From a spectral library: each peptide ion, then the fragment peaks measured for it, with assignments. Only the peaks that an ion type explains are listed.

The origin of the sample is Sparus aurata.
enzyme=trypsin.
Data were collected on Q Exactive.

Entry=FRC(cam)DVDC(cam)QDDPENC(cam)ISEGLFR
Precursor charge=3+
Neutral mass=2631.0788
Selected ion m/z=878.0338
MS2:
227.102 / 25 internal-PE
287.150 / 16 b2-17
492.292 / 33 y4
579.233 / 27 b4
621.333 / 19 y5
661.310 / 16 y11^2
661.817 / 18 y11^2 M+1
678.305 / 20 b5
708.367 / 100 y6
793.328 / 59 b6
821.450 / 55 y7
953.352 / 15 b7
981.479 / 24 y8
1095.522 / 34 y9
1196.443 / 24 b9
1224.564 / 19 y10
1294.440 / 16 b10-17
1311.477 / 66 b10
1321.615 / 69 y11
Confidence: 99%

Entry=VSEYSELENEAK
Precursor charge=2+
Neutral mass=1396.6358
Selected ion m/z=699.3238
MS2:
102.055 / 80 immonium E
129.102 / 34 y1-18
136.075 / 86 immonium Y
147.112 / 74 y1
159.112 / 42 a2
169.097 / 70 b2-18
187.107 / 68 b2
218.150 / 51 y2
298.139 / 84 b3-18
461.235 / 49 y4
590.277 / 69 y5
703.360 / 61 y6
919.433 / 100 y8
1082.492 / 49 y9
1083.488 / 55 y9 M+1
Confidence: 99%